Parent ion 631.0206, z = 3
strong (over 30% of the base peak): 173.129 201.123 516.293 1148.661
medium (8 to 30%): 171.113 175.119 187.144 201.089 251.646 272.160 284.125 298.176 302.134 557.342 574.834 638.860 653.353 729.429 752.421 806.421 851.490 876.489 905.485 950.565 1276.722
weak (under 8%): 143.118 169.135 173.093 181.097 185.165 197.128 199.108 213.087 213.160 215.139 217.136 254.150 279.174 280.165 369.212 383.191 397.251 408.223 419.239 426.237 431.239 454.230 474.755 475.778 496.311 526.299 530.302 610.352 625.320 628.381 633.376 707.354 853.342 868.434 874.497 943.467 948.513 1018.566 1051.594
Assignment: TVAETLGAPTVVVHPPFR (confidence 99%)
Modified residues: none; Chemical formula: C87H139N23O24; Theoretical neutral mass: 1890.0363 Da; Precursor mass error: +1.9 ppm; Cleavages seen: 12 of 17; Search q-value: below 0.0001; Source protein: Xylose isomerase-like TIM barrel domain-containing protein (FRAAL0969, Q0RS30); Location: 130-147; Precursor neutral mass: 1890.040 Da
Peak annotations:
  175.119 y1
  419.239 y3
  516.293 y4
  653.353 y5
  752.421 y6
  851.490 y7
  950.565 y8
  475.778 y8++
  1148.661 y10
  574.834 y10++
  610.352 y11++
  1276.722 y12
  638.860 y12++
  201.123 b2
  272.160 b3
  254.150 b3-H2O
  383.191 b4-H2O
  173.129 a2
  143.118 VA-CO internal
  171.113 VA internal
  173.093 AE-CO internal
  181.097 PT-H2O internal
  187.144 TL-CO internal
  197.128 TL-H2O internal
  199.108 PT internal
  201.089 AE internal
  215.139 TL internal
  280.165 PTV-H2O internal
  284.125 AET-H2O internal
  298.176 PTV internal
  302.134 AET internal
  369.212 APTV internal
  431.239 VHPP internal
  496.311 PTVVV internal
  633.376 PTVVVH internal

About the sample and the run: Species sampled: Frankia alni ACN14a. Sample details: strain: ACN14a. The enzyme used for digestion was trypsin. Instrument of acquisition: Q Exactive.